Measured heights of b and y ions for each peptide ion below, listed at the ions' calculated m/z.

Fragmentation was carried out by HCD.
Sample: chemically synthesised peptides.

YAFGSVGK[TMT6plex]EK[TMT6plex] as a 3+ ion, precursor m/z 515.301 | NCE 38
mass=235.108;height=260 "b2",
mass=376.276;height=180 "y1",
mass=382.176;height=10 "b3",
mass=431.792;height=80 "y3²⁺",
mass=460.302;height=730 "y4²⁺",
mass=505.318;height=100 "y2",
mass=509.837;height=310 "y5²⁺",
mass=553.353;height=330 "y6²⁺",
mass=581.863;height=1000 "y7²⁺",
mass=655.398;height=760 "y8²⁺",
mass=690.916;height=210 "y9²⁺",
mass=862.576;height=10 "y3",
mass=919.598;height=20 "y4"

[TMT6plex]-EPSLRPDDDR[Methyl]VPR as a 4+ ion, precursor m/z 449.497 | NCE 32
mass=175.119;height=30 "y1",
mass=271.182;height=180 "y4²⁺",
mass=272.172;height=30 "y2",
mass=328.696;height=1000 "y5²⁺",
mass=359.213;height=130 "b1",
mass=371.240;height=30 "y3",
mass=386.209;height=80 "y6²⁺",
mass=406.745;height=50 "b5²⁺",
mass=443.723;height=10 "y7²⁺",
mass=475.583;height=50 "b10³⁺",
mass=479.592;height=150 "y12³⁺",
mass=492.249;height=140 "y8²⁺",
mass=512.785;height=90 "b7²⁺",
mass=543.298;height=60 "b3",
mass=570.298;height=630 "y9²⁺",
mass=627.812;height=70 "b9²⁺",
mass=656.384;height=10 "y5"

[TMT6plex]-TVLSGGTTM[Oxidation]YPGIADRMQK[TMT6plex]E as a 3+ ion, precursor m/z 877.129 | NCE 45
mass=148.060;height=80 "y1",
mass=331.218;height=1000 "b1",
mass=430.286;height=820 "b2",
mass=460.763;height=160 "y5²⁺",
mass=505.318;height=150 "y2",
mass=543.370;height=500 "b3",
mass=610.337;height=50 "y8²⁺",
mass=630.402;height=280 "b4",
mass=633.377;height=150 "y3",
mass=687.424;height=180 "b5",
mass=744.445;height=200 "b6",
mass=764.417;height=120 "y4",
mass=845.493;height=140 "b7",
mass=920.518;height=80 "y5",
mass=946.541;height=120 "b8",
mass=1373.741;height=60 "y10"

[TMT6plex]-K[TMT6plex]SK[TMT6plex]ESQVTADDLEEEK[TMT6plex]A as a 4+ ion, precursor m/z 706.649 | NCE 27
mass=353.203;height=24 "y4²⁺",
mass=387.592;height=24 "b4³⁺",
mass=417.724;height=37 "y5²⁺",
mass=447.313;height=342 "y2",
mass=459.289;height=24 "b6³⁺",
mass=474.266;height=24 "y6²⁺",
mass=492.311;height=73 "b7³⁺",
mass=525.994;height=98 "b8³⁺",
mass=549.673;height=110 "b9³⁺",
mass=576.355;height=329 "y3",
mass=580.884;height=12 "b4²⁺",
mass=588.015;height=256 "b10³⁺",
mass=626.358;height=1000 "b11³⁺",
mass=664.052;height=732 "b12³⁺",
mass=688.429;height=24 "b6²⁺",
mass=705.398;height=488 "y4",
mass=707.067;height=841 "b13³⁺",
mass=737.963;height=49 "b7²⁺",
mass=750.081;height=476 "b14³⁺",
mass=788.487;height=37 "b8²⁺",
mass=793.095;height=183 "b15³⁺",
mass=824.006;height=37 "b9²⁺",
mass=834.441;height=256 "y5",
mass=881.519;height=61 "b10²⁺",
mass=939.033;height=219 "b11²⁺",
mass=947.525;height=24 "y6",
mass=995.575;height=122 "b12²⁺",
mass=1060.096;height=85 "b13²⁺",
mass=1062.552;height=24 "y7",
mass=1124.617;height=12 "b14²⁺",
mass=1177.579;height=12 "y8"

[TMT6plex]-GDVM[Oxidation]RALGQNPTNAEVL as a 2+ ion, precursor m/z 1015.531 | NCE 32
mass=132.102;height=29 "y1",
mass=231.170;height=72 "y2",
mass=287.192;height=29 "b1",
mass=402.219;height=377 "b2",
mass=501.287;height=58 "b3",
mass=587.316;height=29 "b9²⁺",
mass=644.337;height=174 "b10²⁺",
mass=692.864;height=43 "b11²⁺",
mass=743.393;height=217 "y7",
mass=800.409;height=348 "b13²⁺",
mass=804.424;height=203 "b5",
mass=835.928;height=275 "b14²⁺",
mass=857.436;height=43 "y8",
mass=875.461;height=14 "b6",
mass=900.449;height=1000 "b15²⁺",
mass=949.983;height=362 "b16²⁺",
mass=988.545;height=58 "b7",
mass=1045.566;height=14 "b8",
mass=1173.625;height=43 "b9",
mass=1287.668;height=87 "b10",
mass=1382.739;height=14 "y13"

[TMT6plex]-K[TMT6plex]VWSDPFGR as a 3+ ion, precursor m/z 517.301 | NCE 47
mass=175.119;height=290 "y1",
mass=232.140;height=80 "y2",
mass=294.218;height=150 "b1²⁺",
mass=343.752;height=100 "b2²⁺",
mass=379.209;height=50 "y3",
mass=436.792;height=50 "b3²⁺",
mass=476.262;height=1000 "y4",
mass=480.308;height=40 "b4²⁺",
mass=537.821;height=220 "b5²⁺",
mass=587.428;height=50 "b1",
mass=686.497;height=10 "b2"

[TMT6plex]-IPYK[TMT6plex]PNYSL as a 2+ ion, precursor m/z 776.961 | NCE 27
mass=343.254;height=1000 "b1",
mass=480.818;height=110 "b4²⁺",
mass=586.366;height=50 "b6²⁺",
mass=593.293;height=50 "y5",
mass=603.370;height=10 "b3",
mass=605.837;height=100 "y8²⁺",
mass=667.897;height=100 "b7²⁺",
mass=711.413;height=100 "b8²⁺",
mass=950.551;height=20 "y6",
mass=960.628;height=30 "b4",
mass=1210.667;height=460 "y8"

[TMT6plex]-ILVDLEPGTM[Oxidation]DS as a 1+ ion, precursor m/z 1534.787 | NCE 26
mass=343.254;height=20 "b1",
mass=456.338;height=40 "b2",
mass=555.407;height=100 "b3",
mass=623.234;height=220 "y6",
mass=670.434;height=230 "b4",
mass=752.277;height=20 "y7",
mass=783.518;height=150 "b5",
mass=912.560;height=1000 "b6",
mass=1009.613;height=30 "b7",
mass=1066.635;height=30 "b8",
mass=1167.682;height=70 "b9",
mass=1192.540;height=10 "y11",
mass=1314.718;height=30 "b10",
mass=1429.745;height=90 "b11"

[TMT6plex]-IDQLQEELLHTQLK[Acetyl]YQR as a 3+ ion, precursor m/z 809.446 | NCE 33
mass=175.119;height=280 "y1",
mass=343.254;height=310 "b1",
mass=458.281;height=230 "b2",
mass=466.241;height=240 "y3",
mass=558.301;height=660 "y8²⁺",
mass=586.340;height=340 "b3",
mass=614.844;height=180 "y9²⁺",
mass=636.346;height=240 "y4",
mass=671.385;height=140 "y10²⁺",
mass=699.424;height=530 "b4",
mass=724.901;height=440 "b10²⁺",
mass=749.430;height=240 "y5",
mass=775.425;height=270 "b11²⁺",
mass=827.482;height=360 "b5",
mass=839.454;height=220 "b12²⁺",
mass=877.489;height=490 "y6",
mass=895.996;height=140 "b13²⁺",
mass=956.525;height=320 "b6",
mass=978.537;height=1000 "y7",
mass=981.049;height=100 "b14²⁺",
mass=1085.568;height=640 "b7",
mass=1115.596;height=810 "y8",
mass=1198.652;height=380 "b8",
mass=1228.680;height=280 "y9",
mass=1311.736;height=480 "b9"

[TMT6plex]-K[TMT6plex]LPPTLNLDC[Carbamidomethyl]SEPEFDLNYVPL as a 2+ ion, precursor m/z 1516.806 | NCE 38
mass=229.155;height=260 "y2",
mass=328.223;height=10 "y3",
mass=587.428;height=950 "b1",
mass=700.512;height=1000 "b2",
mass=797.565;height=70 "b3",
mass=849.487;height=110 "b11²⁺",
mass=914.008;height=360 "b12²⁺",
mass=962.534;height=40 "b13²⁺",
mass=995.665;height=80 "b5",
mass=1027.056;height=80 "b14²⁺",
mass=1100.590;height=20 "b15²⁺",
mass=1108.749;height=110 "b6",
mass=1158.103;height=90 "b16²⁺",
mass=1222.792;height=120 "b7",
mass=1271.667;height=30 "b18²⁺",
mass=1335.876;height=60 "b8",
mass=1450.903;height=120 "b9",
mass=1610.934;height=10 "b10",
mass=1827.009;height=40 "b12"

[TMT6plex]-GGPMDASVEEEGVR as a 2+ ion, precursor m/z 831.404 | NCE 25
mass=175.119;height=180 "y1",
mass=287.192;height=100 "b1",
mass=331.209;height=380 "y3",
mass=344.213;height=140 "b2",
mass=460.251;height=260 "y4",
mass=572.306;height=40 "b4",
mass=589.294;height=260 "y5",
mass=687.333;height=1000 "b5",
mass=718.337;height=40 "y6",
mass=758.370;height=90 "b6",
mass=845.402;height=50 "b7",
mass=904.437;height=60 "y8",
mass=944.471;height=90 "b8",
mass=975.474;height=670 "y9",
mass=1073.513;height=170 "b9",
mass=1202.556;height=120 "b10",
mass=1331.599;height=120 "b11"

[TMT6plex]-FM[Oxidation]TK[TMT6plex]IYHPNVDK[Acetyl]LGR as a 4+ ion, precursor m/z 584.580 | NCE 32
mass=175.119;height=190 "y1",
mass=232.140;height=70 "y2",
mass=345.224;height=60 "y3",
mass=465.933;height=60 "b7³⁺",
mass=470.764;height=1000 "y8²⁺",
mass=491.793;height=90 "b4²⁺",
mass=515.330;height=180 "y4",
mass=536.299;height=110 "b9³⁺",
mass=548.335;height=190 "b5²⁺",
mass=569.322;height=660 "b10³⁺",
mass=571.000;height=60 "y12³⁺",
mass=607.664;height=60 "b11³⁺",
mass=629.867;height=320 "b6²⁺",
mass=630.357;height=680 "y5",
mass=698.397;height=520 "b7²⁺",
mass=729.425;height=360 "y6",
mass=843.468;height=260 "y7",
mass=940.521;height=220 "y8"